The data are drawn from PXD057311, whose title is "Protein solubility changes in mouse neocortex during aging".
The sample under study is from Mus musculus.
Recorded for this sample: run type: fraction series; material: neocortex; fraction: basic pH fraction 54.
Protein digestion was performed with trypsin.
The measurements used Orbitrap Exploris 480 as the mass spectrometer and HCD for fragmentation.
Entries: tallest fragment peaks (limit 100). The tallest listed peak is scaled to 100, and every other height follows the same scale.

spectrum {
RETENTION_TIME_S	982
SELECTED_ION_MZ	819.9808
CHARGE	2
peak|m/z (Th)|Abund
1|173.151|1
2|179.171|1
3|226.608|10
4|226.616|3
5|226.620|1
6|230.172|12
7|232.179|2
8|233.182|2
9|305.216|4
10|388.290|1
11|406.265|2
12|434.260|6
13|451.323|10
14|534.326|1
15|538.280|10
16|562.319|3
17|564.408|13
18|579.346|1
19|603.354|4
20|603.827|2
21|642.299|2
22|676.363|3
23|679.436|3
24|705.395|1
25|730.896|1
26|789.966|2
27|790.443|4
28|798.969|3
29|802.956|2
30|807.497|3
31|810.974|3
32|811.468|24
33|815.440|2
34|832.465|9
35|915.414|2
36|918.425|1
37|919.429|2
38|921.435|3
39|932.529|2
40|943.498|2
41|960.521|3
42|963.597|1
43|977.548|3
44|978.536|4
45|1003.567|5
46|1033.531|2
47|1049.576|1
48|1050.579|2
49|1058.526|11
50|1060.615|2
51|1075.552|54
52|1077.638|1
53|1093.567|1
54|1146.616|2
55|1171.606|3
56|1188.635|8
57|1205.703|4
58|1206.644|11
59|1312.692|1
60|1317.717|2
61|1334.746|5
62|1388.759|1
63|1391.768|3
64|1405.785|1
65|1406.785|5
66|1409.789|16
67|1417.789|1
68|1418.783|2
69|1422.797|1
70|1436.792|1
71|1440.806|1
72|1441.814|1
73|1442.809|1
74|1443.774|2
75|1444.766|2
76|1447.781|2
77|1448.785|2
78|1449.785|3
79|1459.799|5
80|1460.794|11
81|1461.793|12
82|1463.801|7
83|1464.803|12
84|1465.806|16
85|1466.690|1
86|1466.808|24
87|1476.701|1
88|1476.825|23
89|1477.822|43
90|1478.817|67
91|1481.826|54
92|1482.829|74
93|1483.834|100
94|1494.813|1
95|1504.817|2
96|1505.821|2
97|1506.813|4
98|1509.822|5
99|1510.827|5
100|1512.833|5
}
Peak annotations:
  305.216 intact tag
  406.265 a1
  434.260 b1
  451.323 y1
  534.326 a2
  538.280 b6++
  562.319 b2
  564.408 y2
  603.354 y7++
  676.363 b3
  679.436 y3
  807.497 y4
  810.974 parent-H2O++
  811.468 parent-NH3++
  815.440 b4-NH3
  832.465 b4
  932.529 a5
  943.498 b5-NH3
  960.521 b5
  963.597 y5
  1058.526 b6-NH3
  1060.615 y6-NH3
  1075.552 b6
  1077.638 y6
  1171.606 b7-NH3
  1188.635 b7
  1205.703 y7
Shortlist: {"(+304.21)-EQNRQDIK(+304.21)": "confident"}
Molecular formula: C57[13C]14H121N17[15N]4O22
Calculated mass: 1637.9346 Da
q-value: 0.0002
Taxon: Mus musculus
Order taken from the database: none